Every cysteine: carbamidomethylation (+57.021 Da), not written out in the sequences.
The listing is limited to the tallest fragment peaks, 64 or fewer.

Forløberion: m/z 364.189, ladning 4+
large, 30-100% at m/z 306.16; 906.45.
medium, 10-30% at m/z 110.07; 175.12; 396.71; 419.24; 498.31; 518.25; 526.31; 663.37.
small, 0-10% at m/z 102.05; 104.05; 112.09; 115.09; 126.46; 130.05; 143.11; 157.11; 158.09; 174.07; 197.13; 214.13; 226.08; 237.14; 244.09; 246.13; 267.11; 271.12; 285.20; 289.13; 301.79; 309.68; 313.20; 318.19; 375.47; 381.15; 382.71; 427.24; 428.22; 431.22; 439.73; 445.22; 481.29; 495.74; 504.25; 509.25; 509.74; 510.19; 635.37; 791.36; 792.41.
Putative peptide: RGVNVHENEIMR
Assignment confidence: 0.99
Next best: nothing close
Share of listed intensity explained: 88%
Backbone bonds with an ion: 10 of 11
Neutral mass: 1452.727 Da
Stretches of unproven order: R1-G2
Fragment assignments:
  306.16 y(2)+
  906.45 b(8)+
  526.31 b(5)+
  110.07 imm(H)
  663.37 b(6)+
  175.12 y(1)+
  518.25 b(9)++
  498.31 a(5)+
  419.24 y(3)+
  396.71 b(7)++
  427.24 b(4)+
  289.13 y(2)-NH3+
  214.13 b(2)+
  104.05 imm(M)
  313.20 b(3)+
  509.74 b(9)-NH3++
  158.09 y(1)-NH3+
  509.25 b(9)-H2O++
  226.08 int EN-H2O
  445.22 b(8)-NH3++
  792.41 b(7)+
  285.20 a(3)+
  381.15 int HEN
  112.09 imm(R-NH3)
  244.09 int EN
  267.11 int HE
  635.37 a(6)+
  157.11 y(1)-H2O+
  237.14 int VH

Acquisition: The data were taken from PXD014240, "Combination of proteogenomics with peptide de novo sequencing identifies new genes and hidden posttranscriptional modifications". Species of origin: Sordaria macrospora. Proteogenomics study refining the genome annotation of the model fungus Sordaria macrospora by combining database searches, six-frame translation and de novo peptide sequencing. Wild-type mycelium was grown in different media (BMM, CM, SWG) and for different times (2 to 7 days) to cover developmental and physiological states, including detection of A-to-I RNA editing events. The sample: strain: R19027 (wild type); genotype: wild type; genome: PRJNA391581; material: mycelium; time: 7 days; medium: BMM liquid medium; method: trypsin digestion, pH 8. Digestion was done with trypsin.